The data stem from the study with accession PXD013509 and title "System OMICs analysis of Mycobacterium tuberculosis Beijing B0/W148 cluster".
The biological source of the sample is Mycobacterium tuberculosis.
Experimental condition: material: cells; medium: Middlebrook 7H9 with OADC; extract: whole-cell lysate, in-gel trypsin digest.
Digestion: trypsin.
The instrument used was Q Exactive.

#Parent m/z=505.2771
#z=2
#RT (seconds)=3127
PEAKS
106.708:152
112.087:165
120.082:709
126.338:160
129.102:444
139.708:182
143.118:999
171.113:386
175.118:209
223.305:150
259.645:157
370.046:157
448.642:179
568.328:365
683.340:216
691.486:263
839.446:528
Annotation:
| m/z | ion |
|---|---|
| 112.087 | R-NH3 immonium |
| 120.082 | F immonium |
| 143.118 | a(2) |
| 171.113 | b(2) |
| 175.118 | y(1) |
| 568.328 | y(4) |
| 683.340 | y(5) |
| 839.446 | y(7) |
Candidates, best first: {"AVGVDFFVR": "99%"}
Error: +0.4 ppm
Matched intensity: 66%
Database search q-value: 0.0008
Protein match: Putative S-adenosyl-L-methionine-dependent methyltransferase Rv0731c (Rv0731c, P9WFI5)
Taxon: Mycobacterium tuberculosis
Measured neutral mass: 1008.540 Da
Stretches of unproven order: A1-V2, G3-V4, F6-V8